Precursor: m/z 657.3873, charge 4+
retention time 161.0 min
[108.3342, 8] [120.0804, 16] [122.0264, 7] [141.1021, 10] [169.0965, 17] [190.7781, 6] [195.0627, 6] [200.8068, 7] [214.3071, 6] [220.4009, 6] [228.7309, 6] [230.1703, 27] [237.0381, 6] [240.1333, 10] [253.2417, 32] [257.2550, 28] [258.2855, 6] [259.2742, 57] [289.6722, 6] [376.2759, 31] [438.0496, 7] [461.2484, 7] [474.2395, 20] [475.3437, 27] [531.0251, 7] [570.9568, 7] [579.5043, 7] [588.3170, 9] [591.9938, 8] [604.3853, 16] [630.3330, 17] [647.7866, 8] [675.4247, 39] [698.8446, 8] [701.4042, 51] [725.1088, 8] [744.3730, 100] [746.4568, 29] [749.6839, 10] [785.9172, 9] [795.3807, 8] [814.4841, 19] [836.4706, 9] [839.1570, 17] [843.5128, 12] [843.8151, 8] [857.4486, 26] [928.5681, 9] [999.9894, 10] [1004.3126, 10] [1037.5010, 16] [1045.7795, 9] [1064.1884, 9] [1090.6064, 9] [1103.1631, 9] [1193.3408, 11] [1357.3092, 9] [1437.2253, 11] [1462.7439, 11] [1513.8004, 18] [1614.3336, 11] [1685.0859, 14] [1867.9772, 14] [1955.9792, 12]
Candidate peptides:
1) [TMT6plex]-EDVGNLILK[TMT6plex]DDLPAAEVK[TMT6plex]: confident
Precursor mass error: +0.1 ppm; Intensity explained: 42%; Cleavages seen: 10 of 17; Neutral mass: 2625.520 Da; Order taken from the database: E1-D2, V3-G4, I7-L12
Identified fragments: 230.1703 -> tag ion; 240.1333 -> PAA internal; 376.2759 -> y1; 474.2395 -> b2; 475.3437 -> y2; 588.3170 -> K[TMT6plex]DD internal; 604.3853 -> y3; 630.3330 -> b4; 675.4247 -> y4; 701.4042 -> LK[TMT6plex]DD internal; 744.3730 -> b5; 746.4568 -> y5; 843.5128 -> y6; 857.4486 -> b6

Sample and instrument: The specimen is from Mytilus galloprovincialis. The sample: run type: fraction series; material: gills; mixed conditions: control, solvent control (acetone) and TDCPP 10 µg/L at 7 and 28 days; extract: high pH reversed-phase peptide fraction; fraction: fraction 4. Peptides were generated by digestion with trypsin. Analysis was carried out on LTQ Orbitrap Elite.